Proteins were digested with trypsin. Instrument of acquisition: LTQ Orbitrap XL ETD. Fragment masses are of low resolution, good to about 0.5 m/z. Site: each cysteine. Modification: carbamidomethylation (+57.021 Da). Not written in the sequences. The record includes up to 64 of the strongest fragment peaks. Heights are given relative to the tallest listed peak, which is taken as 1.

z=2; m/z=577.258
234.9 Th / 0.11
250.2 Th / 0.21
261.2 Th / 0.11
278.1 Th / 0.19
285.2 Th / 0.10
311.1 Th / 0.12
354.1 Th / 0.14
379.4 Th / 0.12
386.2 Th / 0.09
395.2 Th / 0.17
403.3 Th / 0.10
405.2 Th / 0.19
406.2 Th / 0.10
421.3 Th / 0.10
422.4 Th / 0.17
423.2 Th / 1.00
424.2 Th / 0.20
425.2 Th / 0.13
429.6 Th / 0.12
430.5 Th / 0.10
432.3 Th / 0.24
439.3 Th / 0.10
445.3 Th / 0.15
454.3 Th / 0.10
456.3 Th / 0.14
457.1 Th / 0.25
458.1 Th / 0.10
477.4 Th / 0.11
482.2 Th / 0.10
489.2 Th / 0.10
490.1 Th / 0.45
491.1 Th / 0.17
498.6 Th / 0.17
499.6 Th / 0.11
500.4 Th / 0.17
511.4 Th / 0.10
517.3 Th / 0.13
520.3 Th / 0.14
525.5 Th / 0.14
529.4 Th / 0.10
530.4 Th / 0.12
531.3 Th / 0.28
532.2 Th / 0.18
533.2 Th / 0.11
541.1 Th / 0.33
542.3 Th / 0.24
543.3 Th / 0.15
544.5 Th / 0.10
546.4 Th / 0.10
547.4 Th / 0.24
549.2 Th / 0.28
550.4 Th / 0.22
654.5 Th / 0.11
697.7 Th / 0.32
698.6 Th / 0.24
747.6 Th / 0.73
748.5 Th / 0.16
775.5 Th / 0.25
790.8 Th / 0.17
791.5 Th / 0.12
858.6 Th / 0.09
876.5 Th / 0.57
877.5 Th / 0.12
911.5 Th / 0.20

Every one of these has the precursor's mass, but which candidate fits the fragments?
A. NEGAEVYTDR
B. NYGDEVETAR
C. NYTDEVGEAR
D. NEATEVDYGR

Answer C: NYTDEVGEAR.

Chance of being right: 99%
Matched peaks: 432.3 is y4, 531.3 is y5, 775.5 is y7, 876.5 is y8, 520.3 is y9(2+), 278.1 is b2, 261.2 is b2-NH3, 250.2 is a2, 379.4 is b3 or y7-H2O(2+), 877.5 is y8 isotope